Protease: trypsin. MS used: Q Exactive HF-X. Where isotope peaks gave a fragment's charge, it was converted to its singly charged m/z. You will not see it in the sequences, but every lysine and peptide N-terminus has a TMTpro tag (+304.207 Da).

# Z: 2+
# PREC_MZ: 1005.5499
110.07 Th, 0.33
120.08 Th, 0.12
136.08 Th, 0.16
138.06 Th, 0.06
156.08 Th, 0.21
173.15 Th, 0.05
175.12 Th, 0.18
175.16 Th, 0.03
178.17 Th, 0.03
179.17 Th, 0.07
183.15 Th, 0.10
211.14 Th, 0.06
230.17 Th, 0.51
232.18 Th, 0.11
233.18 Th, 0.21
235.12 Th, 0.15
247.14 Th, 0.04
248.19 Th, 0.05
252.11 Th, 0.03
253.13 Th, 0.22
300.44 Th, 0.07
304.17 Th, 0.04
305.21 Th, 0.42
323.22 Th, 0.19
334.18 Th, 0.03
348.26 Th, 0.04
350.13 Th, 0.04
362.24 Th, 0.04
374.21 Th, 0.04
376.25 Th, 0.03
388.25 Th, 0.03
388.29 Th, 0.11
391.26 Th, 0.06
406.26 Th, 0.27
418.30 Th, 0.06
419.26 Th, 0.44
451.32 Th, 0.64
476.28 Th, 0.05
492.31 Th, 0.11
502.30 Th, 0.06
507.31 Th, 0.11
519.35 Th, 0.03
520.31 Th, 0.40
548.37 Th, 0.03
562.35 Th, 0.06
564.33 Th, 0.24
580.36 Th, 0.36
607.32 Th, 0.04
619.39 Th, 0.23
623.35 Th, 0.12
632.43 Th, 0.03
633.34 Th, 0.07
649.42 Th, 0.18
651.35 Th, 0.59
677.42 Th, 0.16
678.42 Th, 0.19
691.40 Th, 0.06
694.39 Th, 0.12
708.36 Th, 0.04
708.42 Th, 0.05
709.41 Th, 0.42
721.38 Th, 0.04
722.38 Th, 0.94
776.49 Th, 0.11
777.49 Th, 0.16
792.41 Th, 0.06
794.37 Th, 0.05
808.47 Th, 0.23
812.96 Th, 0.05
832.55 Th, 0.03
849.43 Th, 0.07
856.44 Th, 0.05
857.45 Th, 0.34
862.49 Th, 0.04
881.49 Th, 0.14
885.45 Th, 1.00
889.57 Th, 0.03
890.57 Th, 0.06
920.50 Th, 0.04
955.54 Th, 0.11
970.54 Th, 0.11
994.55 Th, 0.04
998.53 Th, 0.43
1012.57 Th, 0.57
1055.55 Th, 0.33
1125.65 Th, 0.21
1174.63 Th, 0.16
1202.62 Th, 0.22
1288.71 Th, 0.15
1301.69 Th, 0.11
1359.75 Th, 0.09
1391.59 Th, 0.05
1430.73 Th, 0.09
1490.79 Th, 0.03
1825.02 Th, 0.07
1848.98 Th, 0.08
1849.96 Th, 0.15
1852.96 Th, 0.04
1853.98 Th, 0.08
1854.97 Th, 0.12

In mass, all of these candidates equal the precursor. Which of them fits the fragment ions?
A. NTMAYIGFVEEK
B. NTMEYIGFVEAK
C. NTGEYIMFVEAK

Candidate A. b and y ion matches: 20 for A, 6 for B and 4 for C.

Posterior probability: 0.99
Ion assignments: 120.08 (immonium F) | 136.08 (immonium Y) | 247.14 (FV internal) | 304.17 (GFV internal) | 305.21 (intact tag) | 334.18 (YIG internal) | 391.26 (a1) | 419.26 (b1) | 451.32 (y1) | 492.31 (a2) | 502.30 (b2-H2O) | 520.31 (b2) | 562.35 (y2-H2O) | 580.36 (y2) | 623.35 (a3) | 633.34 (b3-H2O) | 651.35 (b3) | 691.40 (y3-H2O) | 694.39 (a4) | 709.41 (y3) | 722.38 (b4) | 808.47 (y4) | 857.45 (a5) | 885.45 (b5) | 955.54 (y5) | 970.54 (a6) | 994.55 (y6-H2O) | 998.53 (b6) | 1012.57 (y6) | 1055.55 (b7) | 1125.65 (y7) | 1174.63 (a8) | 1202.62 (b8) | 1288.71 (y8) | 1301.69 (b9) | 1359.75 (y9) | 1430.73 (b10) | 1490.79 (y10)